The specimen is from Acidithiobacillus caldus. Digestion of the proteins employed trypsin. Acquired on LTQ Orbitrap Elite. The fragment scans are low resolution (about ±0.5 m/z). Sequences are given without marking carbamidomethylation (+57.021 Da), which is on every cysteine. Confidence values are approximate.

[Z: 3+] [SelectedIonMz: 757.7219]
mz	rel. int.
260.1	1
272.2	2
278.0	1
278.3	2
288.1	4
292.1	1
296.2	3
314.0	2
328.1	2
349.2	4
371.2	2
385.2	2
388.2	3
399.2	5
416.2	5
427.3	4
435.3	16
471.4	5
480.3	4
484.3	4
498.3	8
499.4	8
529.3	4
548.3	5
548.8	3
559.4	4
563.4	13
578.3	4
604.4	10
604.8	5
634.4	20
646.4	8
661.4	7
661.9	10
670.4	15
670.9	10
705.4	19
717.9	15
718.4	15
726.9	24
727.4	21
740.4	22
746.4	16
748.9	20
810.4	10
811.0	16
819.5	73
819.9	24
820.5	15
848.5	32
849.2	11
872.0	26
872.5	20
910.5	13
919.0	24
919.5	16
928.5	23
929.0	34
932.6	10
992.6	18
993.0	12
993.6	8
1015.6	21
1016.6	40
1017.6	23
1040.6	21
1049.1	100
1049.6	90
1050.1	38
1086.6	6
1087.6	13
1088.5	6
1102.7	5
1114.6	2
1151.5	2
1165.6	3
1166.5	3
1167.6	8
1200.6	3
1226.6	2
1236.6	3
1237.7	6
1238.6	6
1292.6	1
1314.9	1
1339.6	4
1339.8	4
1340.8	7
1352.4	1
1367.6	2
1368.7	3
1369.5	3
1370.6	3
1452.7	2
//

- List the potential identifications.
  GTAWLDTGTHADLLNAAQFIR - 99%

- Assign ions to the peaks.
  y2 288.1
y3 435.3
y4 563.4
y5 634.4
y6 705.4
y7 819.5
y8 932.6
y12 1368.7
y16^2+ 872.0
y17^2+ 928.5
b4 416.2
b5 529.3
b12 1226.6
b13 1339.6
b13^2+ 670.4
b14 1452.7
b18^2+ 919.0
b19^2+ 992.6
b20^2+ 1049.1
b12-18^2+ 604.8
b13-18^2+ 661.4
b14-18^2+ 717.9
b16-18^2+ 810.4
a4 388.2

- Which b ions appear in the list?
  b4, b5, b12, b13, b14, b18, b19 and b20.

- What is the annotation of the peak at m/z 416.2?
  The m/z 416.2 peak is b4, meaning the first 4 residues (GTAW), charge 1+.

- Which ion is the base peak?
  You are looking at b20^2+ at m/z 1049.1, which corresponds to the first 20 residues (GTAWLDTGTHADLLNAAQFI), charge 2+.